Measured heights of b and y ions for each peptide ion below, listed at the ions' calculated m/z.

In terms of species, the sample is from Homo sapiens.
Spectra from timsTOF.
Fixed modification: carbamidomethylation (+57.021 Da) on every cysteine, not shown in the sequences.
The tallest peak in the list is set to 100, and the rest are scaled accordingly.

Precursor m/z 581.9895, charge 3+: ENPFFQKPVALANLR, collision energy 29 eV
473.283=100 (y4)
750.938=76 (y13^2)
702.411=70 (y12^2)
341.146=67 (b3)
628.877=65 (y11^2)
853.525=61 (y8)
586.367=59 (y5)
756.473=57 (y7)
636.343=52 (b11^2)
657.404=42 (y6)

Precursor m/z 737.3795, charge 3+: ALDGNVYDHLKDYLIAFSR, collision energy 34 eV
593.341=100 (y5)
955.992=93 (y16^2)
927.481=84 (y15^2)
870.459=82 (y14^2)
985.437=77 (b9)
820.925=77 (y13^2)
471.220=67 (b5)
570.288=65 (b6)
1013.505=65 (y17^2)
671.325=60 (b12^2)
739.394=56 (y12^2)
613.812=55 (b11^2)
480.257=53 (y4)
1362.753=53 (y11)
357.177=50 (b4)
984.515=47 (y8)
1226.616=44 (b11)
869.488=41 (y7)
681.880=33 (y11^2)
1225.694=33 (y10)
706.425=28 (y6)

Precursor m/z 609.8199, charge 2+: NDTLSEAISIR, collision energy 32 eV
775.431=100 (y7)
559.356=51 (y5)
989.563=45 (y9)
375.235=38 (y3)
331.125=36 (b3)
888.515=36 (y8)
288.203=27 (y2)
688.399=18 (y6)
488.319=16 (y4)
731.321=15 (b7)
230.077=14 (b2)
531.241=12 (b5)
444.209=10 (b4)
660.284=9 (b6)
1104.589=8 (y10)
844.405=7 (b8)

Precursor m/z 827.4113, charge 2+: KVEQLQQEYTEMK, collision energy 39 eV
508.244=100 (y4)
485.272=80 (b4)
1247.627=77 (b10)
726.414=70 (b6)
854.473=54 (b7)
671.307=51 (y5)
928.408=51 (y7)
278.153=46 (y2)
1297.609=44 (y10)
983.516=41 (b8)
800.349=36 (y6)
1146.579=36 (b9)
1525.720=35 (y12)
1376.669=34 (b11)
407.196=30 (y3)
598.356=26 (b5)
1426.652=25 (y11)
1056.467=22 (y8)

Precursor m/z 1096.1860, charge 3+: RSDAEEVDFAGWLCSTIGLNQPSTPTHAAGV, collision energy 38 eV
646.833=100 (y13^2)
682.299=87 (b12^2)
451.696=86 (b8^2)
589.260=84 (b11^2)
905.941=83 (y18^2)
1054.491=76 (b19^2)
1193.086=72 (y23^2)
969.439=70 (b17^2)
469.241=68 (y10^2)
1318.108=65 (b24^2)
559.247=57 (b5)
533.270=56 (y11^2)
1055.523=52 (y20^2)
1224.068=50 (b22^2)
359.167=49 (b3)
753.389=48 (y8)
912.896=48 (b16^2)
1179.575=47 (y12)
937.474=43 (y10)
675.344=42 (y14^2)
997.949=42 (b18^2)
1177.512=38 (b11)
1349.681=38 (y14)
1084.034=37 (y21^2)
1175.542=37 (b21^2)
862.373=36 (b15^2)
1120.491=33 (b10)
1111.513=32 (b20^2)
1267.584=29 (b23^2)
1292.659=27 (y13)
652.341=25 (y7)
1366.635=24 (b25^2)
590.291=21 (y12^2)
1065.532=20 (y11)
1363.591=19 (b12)

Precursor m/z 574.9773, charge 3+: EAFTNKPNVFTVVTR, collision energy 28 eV
688.388=100 (y12^2)
575.351=56 (y5)
761.922=51 (y13^2)
722.420=51 (y6)
516.795=49 (y9^2)
375.235=47 (y3)
361.713=42 (y6^2)
201.087=40 (b2)
821.488=30 (y7)
637.864=28 (y11^2)
474.303=27 (y4)
276.167=25 (y2)
935.531=22 (y8)
797.441=19 (y14^2)
902.437=19 (b8)
580.843=18 (y10^2)
1001.505=18 (b9)
1032.584=18 (y9)

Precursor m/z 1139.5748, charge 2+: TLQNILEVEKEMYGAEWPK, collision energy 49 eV
570.325=100 (b5)
812.451=73 (b7)
1110.492=73 (y9)
559.287=67 (y4)
1238.587=59 (y10)
687.346=54 (y6)
911.520=54 (b8)
683.409=52 (b6)

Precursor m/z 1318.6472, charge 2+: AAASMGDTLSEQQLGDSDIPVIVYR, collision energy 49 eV
437.251=100 (y3)
746.456=87 (y6)
1061.599=86 (y9)
818.371=63 (b9)
550.335=54 (y4)
859.540=48 (y7)
338.182=47 (y2)
1403.647=46 (b14)
1474.790=38 (y13)
1176.626=34 (y10)
1233.647=32 (y11)

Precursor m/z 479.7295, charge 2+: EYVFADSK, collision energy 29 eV
567.277=100 (y5)
420.209=54 (y4)
666.346=45 (y6)
234.145=37 (y2)
293.113=27 (b2)
829.409=18 (y7)
349.172=12 (y3)

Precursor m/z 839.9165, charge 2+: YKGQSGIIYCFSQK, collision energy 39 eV
945.450=100 (y7)
669.302=93 (y5)
1058.534=79 (y8)
847.467=70 (b8)
832.366=65 (y6)
1330.646=64 (y11)
1387.667=63 (y12)
1202.587=54 (y10)
477.246=47 (b4)
621.299=45 (b6)
1010.531=45 (b9)
1115.555=40 (y9)
1515.762=40 (y13)
734.383=37 (b7)
292.166=35 (b2)
564.278=35 (b5)
509.272=31 (y4)

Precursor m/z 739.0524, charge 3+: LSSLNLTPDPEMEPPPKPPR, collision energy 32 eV
788.478=100 (y7)
743.872=66 (y13^2)
394.742=51 (y7^2)
637.832=50 (y11^2)
288.155=39 (b3)
459.264=39 (y8^2)
515.282=39 (b5)
729.414=39 (b7)
941.494=37 (b9)
1021.019=34 (b19^2)
695.345=31 (y12^2)
794.395=29 (y14^2)
850.937=27 (y15^2)
1008.017=27 (y18^2)
907.959=23 (y16^2)
628.366=22 (b6)
691.425=19 (y6)